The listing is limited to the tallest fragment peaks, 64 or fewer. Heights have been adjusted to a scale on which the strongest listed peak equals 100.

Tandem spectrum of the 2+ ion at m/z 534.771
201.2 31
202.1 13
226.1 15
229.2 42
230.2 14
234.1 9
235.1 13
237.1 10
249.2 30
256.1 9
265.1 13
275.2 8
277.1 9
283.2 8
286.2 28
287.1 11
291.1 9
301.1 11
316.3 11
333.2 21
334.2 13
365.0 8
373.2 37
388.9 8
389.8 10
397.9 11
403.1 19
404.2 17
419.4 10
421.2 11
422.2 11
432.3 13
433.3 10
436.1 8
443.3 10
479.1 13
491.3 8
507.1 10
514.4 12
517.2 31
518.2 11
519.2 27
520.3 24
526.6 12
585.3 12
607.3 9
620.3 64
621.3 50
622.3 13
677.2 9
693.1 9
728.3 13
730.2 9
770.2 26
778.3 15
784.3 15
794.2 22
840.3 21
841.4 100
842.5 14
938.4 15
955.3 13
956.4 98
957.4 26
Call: IDGYTSVGTR (99%)
Molecular formula: C45H73N13O17; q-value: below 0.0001; From protein: Putative ABC transporter substrate-binding lipoprotein YhfQ (yhfQ, C0SP94); Taxon: Bacillus subtilis; Order not fixed by the main ion series: G8-R10
Annotation:
- y3, 333.2
- y4, 432.3
- y5, 519.2
- y6, 620.3
- y8, 840.3
- y9, 955.3
- b2, 229.2
- b3, 286.2
- a2, 201.2
- a4, 421.2

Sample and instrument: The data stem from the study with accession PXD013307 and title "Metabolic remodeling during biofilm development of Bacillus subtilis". The biological material was derived from Bacillus subtilis subsp. subtilis NCIB 3610 = ATCC 6051 = DSM 10. The sample: strain: NCIB 3610; material: pellicle biofilm cells; time: 32 h. The peptides result from digestion with trypsin. Acquired with HCD fragmentation. Low-resolution MS/MS; allow 0.5 m/z on fragment masses.